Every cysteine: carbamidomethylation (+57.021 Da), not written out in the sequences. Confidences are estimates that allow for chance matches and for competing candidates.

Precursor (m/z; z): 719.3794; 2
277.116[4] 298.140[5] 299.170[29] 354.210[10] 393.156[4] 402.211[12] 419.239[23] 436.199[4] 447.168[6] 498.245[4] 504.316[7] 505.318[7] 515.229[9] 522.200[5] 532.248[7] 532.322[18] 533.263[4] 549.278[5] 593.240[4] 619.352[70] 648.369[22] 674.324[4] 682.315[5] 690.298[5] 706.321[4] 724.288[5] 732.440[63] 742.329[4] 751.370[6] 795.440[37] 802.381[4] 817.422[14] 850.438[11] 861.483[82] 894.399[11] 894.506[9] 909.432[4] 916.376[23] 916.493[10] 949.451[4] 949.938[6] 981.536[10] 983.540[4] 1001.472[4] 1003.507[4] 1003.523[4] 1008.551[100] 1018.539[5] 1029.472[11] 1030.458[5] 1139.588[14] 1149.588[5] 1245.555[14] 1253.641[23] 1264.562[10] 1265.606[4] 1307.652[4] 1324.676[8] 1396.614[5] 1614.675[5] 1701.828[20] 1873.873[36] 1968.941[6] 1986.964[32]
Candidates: {"IANMFELSLPFR": "99%"}
Modifications: none; Precursor error: -3.0 ppm; Intensity explained: 52%; Bonds covered: 9 of 11; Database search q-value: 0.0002; Protein: Dedicator of cytokinesis protein 7 (Dock7, Q8R1A4); Position in protein: 1169-1180; Protein's organism: Mus musculus; Stretches of unproven order: P10-R12
Ions assigned: FE internal = 277.116, b3 = 299.170, NMF internal = 393.156, y3-NH3 = 402.211, y3 = 419.239, NMFE internal = 522.200, y4 = 532.322, y5 = 619.352, b6 = 706.321, y6 = 732.440, b7-NH3 = 802.381, y7 = 861.483, y8 = 1008.551, y9 = 1139.588, y10 = 1253.641, y11-NH3 = 1307.652, y11 = 1324.676

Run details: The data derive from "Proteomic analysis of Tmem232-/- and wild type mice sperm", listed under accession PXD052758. The sample was obtained from Mus musculus. Conditions of this sample: material: sperm from caudal epididymis; time: 8 weeks old; multiplexed genotypes: Tmem232 knockout and wild type. Proteins were subjected to digestion with trypsin. The instrument used was timsTOF Pro. Fragment m/z values are singly charged equivalents where a charge could be assigned, and as recorded otherwise.